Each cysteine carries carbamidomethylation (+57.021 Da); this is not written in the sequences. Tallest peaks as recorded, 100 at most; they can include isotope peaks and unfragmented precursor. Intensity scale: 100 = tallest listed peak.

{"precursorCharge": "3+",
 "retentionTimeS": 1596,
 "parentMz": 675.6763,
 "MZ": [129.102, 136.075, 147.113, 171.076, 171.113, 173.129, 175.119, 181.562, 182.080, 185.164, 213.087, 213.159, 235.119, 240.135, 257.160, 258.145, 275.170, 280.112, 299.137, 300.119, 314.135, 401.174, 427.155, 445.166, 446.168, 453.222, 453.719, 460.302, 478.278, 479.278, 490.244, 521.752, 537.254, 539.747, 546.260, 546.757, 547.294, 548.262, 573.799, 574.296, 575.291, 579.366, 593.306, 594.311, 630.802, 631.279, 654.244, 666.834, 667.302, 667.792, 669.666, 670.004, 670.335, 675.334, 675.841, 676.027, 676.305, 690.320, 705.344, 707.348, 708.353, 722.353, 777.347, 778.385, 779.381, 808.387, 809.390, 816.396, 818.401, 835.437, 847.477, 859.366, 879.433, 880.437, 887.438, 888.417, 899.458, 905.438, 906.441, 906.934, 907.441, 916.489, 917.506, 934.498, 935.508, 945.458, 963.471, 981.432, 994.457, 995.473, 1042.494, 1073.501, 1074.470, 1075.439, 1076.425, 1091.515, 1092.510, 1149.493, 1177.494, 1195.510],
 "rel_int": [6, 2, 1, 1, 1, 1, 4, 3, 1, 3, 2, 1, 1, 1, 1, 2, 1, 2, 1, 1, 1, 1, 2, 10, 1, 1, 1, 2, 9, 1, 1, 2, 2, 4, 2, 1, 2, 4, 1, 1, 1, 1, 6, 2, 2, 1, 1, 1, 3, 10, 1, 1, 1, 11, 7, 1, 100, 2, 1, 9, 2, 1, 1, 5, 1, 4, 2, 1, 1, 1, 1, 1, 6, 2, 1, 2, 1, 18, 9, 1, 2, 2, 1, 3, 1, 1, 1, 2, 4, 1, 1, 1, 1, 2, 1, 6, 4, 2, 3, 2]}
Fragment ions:
m/z 175.119: y1 +R
m/z 478.278: y4 +GFV
m/z 593.306: y5 +D
m/z 707.348: y6 +N
m/z 778.385: y7 +A
m/z 879.433: y8 +T
m/z 994.457: y9 +D
m/z 1091.515: y10 +P
m/z 546.260: y10 2+
m/z 963.471: y18 2+
m/z 213.159: b2 +VL
m/z 579.366: b5 +KHT
m/z 847.477: b8 +GPN
m/z 573.799: b11 2+ +SPD
m/z 257.160: y2-NH3
m/z 575.291: y5-H2O
m/z 690.320: y6-NH3
m/z 1073.501: y10-H2O
m/z 537.254: y10-H2O 2+
m/z 460.302: b4-H2O
m/z 916.489: b9-H2O
m/z 185.164: a2
m/z 669.666: precursor-H2O 3+
m/z 299.137: int. PNS
m/z 300.119: int. SPD
m/z 314.135: int. PDT
m/z 479.278: y4 M+1
m/z 546.757: y10 2+ M+1
m/z 574.296: b11 2+ M+1
m/z 594.311: y5 M+1
m/z 670.004: precursor-H2O 3+ M+1
m/z 670.335: precursor-H2O 3+ M+2
m/z 708.353: y6 M+1
m/z 779.381: y7 M+1
m/z 880.437: y8 M+1
m/z 1092.510: y10 M+1
First choice: VLKHTGPNSPDTANDGFVR - firm
Mods: none
Theoretical neutral mass: 2024.0076 Da
Intensity explained: 26%
Peptide ends: one end was not made by the enzyme
Order not shown by the fragments: K3-T5, G6-N8, G16-V18

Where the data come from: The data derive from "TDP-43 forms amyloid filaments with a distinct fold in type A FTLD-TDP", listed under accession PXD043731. Sample: Homo sapiens. Digestion protease: chymotrypsin. Recorded with HCD fragmentation (instrument: Orbitrap Eclipse).